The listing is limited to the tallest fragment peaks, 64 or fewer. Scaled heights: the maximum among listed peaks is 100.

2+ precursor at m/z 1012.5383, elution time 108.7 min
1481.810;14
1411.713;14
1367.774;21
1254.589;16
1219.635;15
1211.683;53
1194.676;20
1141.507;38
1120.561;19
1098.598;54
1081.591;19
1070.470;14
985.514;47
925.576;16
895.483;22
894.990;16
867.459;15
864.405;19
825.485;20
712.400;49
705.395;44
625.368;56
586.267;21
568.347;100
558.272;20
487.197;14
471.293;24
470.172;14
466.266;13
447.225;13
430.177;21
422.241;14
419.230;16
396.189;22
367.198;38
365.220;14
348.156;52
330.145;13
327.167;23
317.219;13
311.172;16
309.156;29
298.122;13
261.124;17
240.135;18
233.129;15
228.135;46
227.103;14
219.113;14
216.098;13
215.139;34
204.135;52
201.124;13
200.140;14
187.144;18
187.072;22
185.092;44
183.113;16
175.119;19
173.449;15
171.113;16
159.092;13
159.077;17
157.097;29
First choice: LNPSMNGVILC[+57.0215]LSGPPGIGK, confident
Modifications: carbamidomethylation on C11
Elemental formula: C88H150N24O26S2
Monoisotopic mass: 2023.0595 Da
Bond coverage: 13 of 19
Source protein: Lon protease (lon, Q8RHK0)
Organism: Fusobacterium nucleatum
What each peak is: 204.135 [y2]; 317.219 [y3]; 471.293 [y5]; 568.347 [y6]; 625.368 [y7]; 712.400 [y8]; 825.485 [y9]; 985.514 [y10]; 1098.598 [y11]; 1211.683 [y12]; 1367.774 [y14]; 1481.810 [y15]; 228.135 [b2]; 200.140 [a2]; 309.156 [int(GPPG)]; 365.220 [int(PPGI)]; 422.241 [int(PPGIG)]; 430.177 [int(NPSM)]; 487.197 [int(PSMNG)]; 586.267 [int(PSMNGV)]
Apparently also in the isolation window: DAEPTQSVLTITSNVVYGK, 2+, precursor 1011.52. Ions: 187.072 [b2]; 367.198 [y3]; 466.266 [y4]; 867.459 [y8]; 1081.591 [y10]; 1194.676 [y11]

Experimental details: The sample analysed here came from Fusobacterium nucleatum subsp. nucleatum ATCC 23726. The study maps transcript 5' and 3' ends in Fusobacterium nucleatum and characterises FoxJ, a sigma E-dependent small RNA. Proteomics compared cells overexpressing FoxJ from a plasmid with empty-plasmid controls, by analysis of an excised SDS gel band and by label-free total proteome analysis. Recorded for this sample: strain: ATCC 23726; material: cells; genome: NZ_CP028109.1. Enzymatic digestion was performed using trypsin. Instrument used: Orbitrap Fusion. Fragmentation used: HCD.